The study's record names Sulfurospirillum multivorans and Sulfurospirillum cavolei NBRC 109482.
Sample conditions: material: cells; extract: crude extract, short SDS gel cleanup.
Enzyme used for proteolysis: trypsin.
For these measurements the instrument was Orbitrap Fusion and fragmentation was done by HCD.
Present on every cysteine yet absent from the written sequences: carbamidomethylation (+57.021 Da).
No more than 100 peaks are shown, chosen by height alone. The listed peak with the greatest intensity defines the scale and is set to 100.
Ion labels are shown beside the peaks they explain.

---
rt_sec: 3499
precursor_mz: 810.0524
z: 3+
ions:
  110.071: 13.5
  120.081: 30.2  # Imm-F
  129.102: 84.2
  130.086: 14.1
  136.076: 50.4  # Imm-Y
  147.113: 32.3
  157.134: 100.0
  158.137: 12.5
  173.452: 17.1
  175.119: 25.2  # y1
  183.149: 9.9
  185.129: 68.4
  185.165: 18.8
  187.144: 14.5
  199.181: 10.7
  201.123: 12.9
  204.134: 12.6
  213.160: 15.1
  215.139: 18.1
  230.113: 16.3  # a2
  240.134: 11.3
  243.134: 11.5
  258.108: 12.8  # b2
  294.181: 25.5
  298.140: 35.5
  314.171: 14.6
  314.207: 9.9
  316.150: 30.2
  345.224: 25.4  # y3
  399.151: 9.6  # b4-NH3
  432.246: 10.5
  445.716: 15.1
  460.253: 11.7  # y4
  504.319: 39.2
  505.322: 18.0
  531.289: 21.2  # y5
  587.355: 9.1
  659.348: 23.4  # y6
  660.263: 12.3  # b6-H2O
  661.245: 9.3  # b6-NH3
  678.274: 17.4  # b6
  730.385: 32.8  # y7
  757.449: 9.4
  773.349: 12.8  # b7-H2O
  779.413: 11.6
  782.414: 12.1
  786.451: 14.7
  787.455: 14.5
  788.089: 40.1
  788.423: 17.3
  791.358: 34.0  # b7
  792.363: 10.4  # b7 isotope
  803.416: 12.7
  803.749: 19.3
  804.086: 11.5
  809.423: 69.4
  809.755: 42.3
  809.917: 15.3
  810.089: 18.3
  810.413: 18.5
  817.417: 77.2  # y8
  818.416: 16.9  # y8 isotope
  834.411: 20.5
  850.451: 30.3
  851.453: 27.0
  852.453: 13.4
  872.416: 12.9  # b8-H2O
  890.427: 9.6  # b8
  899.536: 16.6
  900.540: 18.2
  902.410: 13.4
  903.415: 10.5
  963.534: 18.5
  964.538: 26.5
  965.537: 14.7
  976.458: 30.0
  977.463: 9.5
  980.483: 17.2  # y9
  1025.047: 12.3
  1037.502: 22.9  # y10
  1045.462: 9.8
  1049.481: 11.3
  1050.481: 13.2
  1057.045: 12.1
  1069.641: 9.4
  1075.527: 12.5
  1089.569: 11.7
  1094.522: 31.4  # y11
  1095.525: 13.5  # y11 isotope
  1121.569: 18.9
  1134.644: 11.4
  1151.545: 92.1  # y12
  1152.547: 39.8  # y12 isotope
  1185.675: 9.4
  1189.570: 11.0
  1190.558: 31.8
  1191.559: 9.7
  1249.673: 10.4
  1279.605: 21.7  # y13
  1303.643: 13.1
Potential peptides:
1) QEASFDIVASTQGGGYSAQADAVR, 99%
Mods: none
Elemental formula: C102H158N30O39
Calculated monoisotopic mass: 2427.1302 Da
Mass error: +2.1 ppm
Share of listed intensity explained: 33%
Backbone bonds with an ion: 16 of 23
Protein's organism: Sulfurospirillum multivorans
Likely also present: ALESEKDEFKNGLLAQM(ox)PLFK (3+), giving 147.113 = y1, 185.129 = b2, 294.181 = y2, 314.171 = b3, 504.319 = y4, 779.413 = y6, 850.451 = y7, 902.410 = b8, 963.534 = y8, 1049.481 = b9